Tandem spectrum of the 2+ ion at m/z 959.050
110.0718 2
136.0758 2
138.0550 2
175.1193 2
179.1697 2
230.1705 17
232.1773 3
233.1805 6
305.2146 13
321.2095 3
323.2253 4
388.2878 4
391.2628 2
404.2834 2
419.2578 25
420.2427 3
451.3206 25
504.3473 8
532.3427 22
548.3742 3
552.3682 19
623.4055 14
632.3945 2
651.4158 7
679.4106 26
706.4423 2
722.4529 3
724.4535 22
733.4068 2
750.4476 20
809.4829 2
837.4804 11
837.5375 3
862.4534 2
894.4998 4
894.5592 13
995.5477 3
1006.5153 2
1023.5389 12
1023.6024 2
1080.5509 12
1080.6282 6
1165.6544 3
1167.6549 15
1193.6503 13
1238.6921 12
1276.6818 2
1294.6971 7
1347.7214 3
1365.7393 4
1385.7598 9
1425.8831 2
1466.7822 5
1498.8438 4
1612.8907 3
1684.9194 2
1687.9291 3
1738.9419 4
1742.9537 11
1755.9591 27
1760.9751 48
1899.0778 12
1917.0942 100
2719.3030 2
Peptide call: (tmtpro)-NLFASGEGITATK(tmtpro), 99%
PTMs: a TMTpro tag on the N-terminus and a TMTpro tag on K13; Formula: C73[13C]14H143N17[15N]4O26; Taxon: Python bivittatus; Measured neutral mass: 1916.085 Da
Ion assignments:
110.0718 2 ?
136.0758 2 ?
138.0550 2 ?
175.1193 2 ?
179.1697 2 ?
230.1705 17 ?
232.1773 3 ?
233.1805 6 ?
305.2146 13 tag ion
321.2095 3 ?
323.2253 4 ?
388.2878 4 ?
391.2628 2 a1
404.2834 2 ?
419.2578 25 b1
420.2427 3 ?
451.3206 25 y1
504.3473 8 a2
532.3427 22 b2
548.3742 3 ?
552.3682 19 y2
623.4055 14 y3
632.3945 2 ?
651.4158 7 a3
679.4106 26 b3
706.4423 2 y4-18
722.4529 3 a4
724.4535 22 y4
733.4068 2 ?
750.4476 20 b4
809.4829 2 a5
837.4804 11 b5
837.5375 3 y5
862.4534 2 ?
894.4998 4 b6
894.5592 13 y6
995.5477 3 a7
1006.5153 2 b7-17
1023.5389 12 b7
1023.6024 2 y7
1080.5509 12 ?
1080.6282 6 y8
1165.6544 3 a9
1167.6549 15 y9
1193.6503 13 b9
1238.6921 12 y10
1276.6818 2 b10-18
1294.6971 7 b10
1347.7214 3 b11-18
1365.7393 4 b11
1385.7598 9 y11
1425.8831 2 ?
1466.7822 5 b12
1498.8438 4 y12
1612.8907 3 ?
1684.9194 2 ?
1687.9291 3 ?
1738.9419 4 ?
1742.9537 11 ?
1755.9591 27 ?
1760.9751 48 ?
1899.0778 12 ?
1917.0942 100 prec
2719.3030 2 ?

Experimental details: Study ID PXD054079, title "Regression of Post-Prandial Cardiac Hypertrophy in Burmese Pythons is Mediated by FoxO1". The sample derives from Python bivittatus. Conditions of this sample: material: heart ventricle tissue; mixed: pooled feeding timepoints (TMT multiplex). The sample was digested using trypsin. The spectra were recorded on Q Exactive HF-X. Where isotope peaks gave a fragment's charge, it was converted to its singly charged m/z.